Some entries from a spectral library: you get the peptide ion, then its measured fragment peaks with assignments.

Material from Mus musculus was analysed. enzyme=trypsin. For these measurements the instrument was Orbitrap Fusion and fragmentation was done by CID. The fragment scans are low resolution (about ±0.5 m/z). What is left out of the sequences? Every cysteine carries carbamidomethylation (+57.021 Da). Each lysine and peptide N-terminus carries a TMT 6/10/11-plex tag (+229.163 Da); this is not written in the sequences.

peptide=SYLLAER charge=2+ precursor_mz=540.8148
173.17	30	?
175.07	368	y1
175.95	30	?
201.08	32	?
230.34	100	?
248.39	25	?
269.32	53	?
287.33	59	?
304.44	29	?
317.25	57	b1
340.34	32	?
358.18	87	y3-NH3
375.26	37	y3
376.52	40	?
389.44	42	?
429.12	32	?
431.82	75	?
440.13	26	?
440.83	33	?
447.28	28	?
453.78	77	?
462.76	999	?
476.48	24	?
480.48	54	?
488.37	52	y4
489.24	33	?
501.42	48	?
508.92	42	?
510.15	93	?
510.98	524	?
518.93	664	?
519.94	62	?
522.94	105	?
525.09	31	?
526.11	29	?
529.43	76	?
531.96	939	prec-H2O²⁺
532.73	33	?
587.34	25	?
593.43	136	b3
678.44	33	?
687.57	38	?
705.59	45	?
706.48	445	b4
764.60	156	y6
767.42	25	?
777.54	359	b5
778.30	37	?
823.87	52	?
851.49	167	?
862.60	59	?
864.63	25	?
878.64	96	a6
880.56	26	?
891.96	25	?
905.66	41	?
906.63	537	b6
907.60	40	b6 13C
922.57	139	?
923.63	166	?
924.56	251	?
925.65	124	?
926.57	158	?
1040.76	32	?
Chance of being right: 99%